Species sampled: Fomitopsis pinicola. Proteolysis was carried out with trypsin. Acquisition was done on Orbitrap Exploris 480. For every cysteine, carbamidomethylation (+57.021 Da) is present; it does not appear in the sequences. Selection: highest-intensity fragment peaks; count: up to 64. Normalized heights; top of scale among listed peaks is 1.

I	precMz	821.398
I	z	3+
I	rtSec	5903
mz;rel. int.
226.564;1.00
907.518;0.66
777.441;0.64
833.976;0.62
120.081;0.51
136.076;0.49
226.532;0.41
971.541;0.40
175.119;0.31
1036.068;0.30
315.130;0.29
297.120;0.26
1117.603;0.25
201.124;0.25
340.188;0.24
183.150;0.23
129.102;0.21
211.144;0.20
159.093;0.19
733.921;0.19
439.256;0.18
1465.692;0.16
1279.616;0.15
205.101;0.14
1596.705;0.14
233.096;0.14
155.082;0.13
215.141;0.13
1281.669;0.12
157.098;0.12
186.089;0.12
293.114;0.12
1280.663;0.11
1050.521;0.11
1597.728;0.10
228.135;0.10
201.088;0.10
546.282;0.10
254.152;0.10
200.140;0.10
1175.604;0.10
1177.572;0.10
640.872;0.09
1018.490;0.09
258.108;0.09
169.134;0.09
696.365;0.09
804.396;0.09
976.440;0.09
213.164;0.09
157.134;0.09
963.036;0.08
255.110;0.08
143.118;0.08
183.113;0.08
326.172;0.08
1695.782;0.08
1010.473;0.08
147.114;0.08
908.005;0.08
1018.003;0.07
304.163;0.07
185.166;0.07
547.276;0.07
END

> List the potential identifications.
EANIPLEVMWNDIDLYHAYR, 99%

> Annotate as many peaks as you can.
136.076 -> imm(Y); 159.093 -> imm(W); 175.119 -> y(1); 201.088 -> b(2); 297.120 -> b(3)-H2O; 315.130 -> b(3); 340.188 -> int(PLE); 439.256 -> int(PLEV); 546.282 -> y(4); 1018.003 -> y(16)++; 1018.490 -> b(17)-H2O++; 1050.521 -> y(8); 1279.616 -> y(10); 1465.692 -> y(11); 1596.705 -> y(12); 1695.782 -> y(13)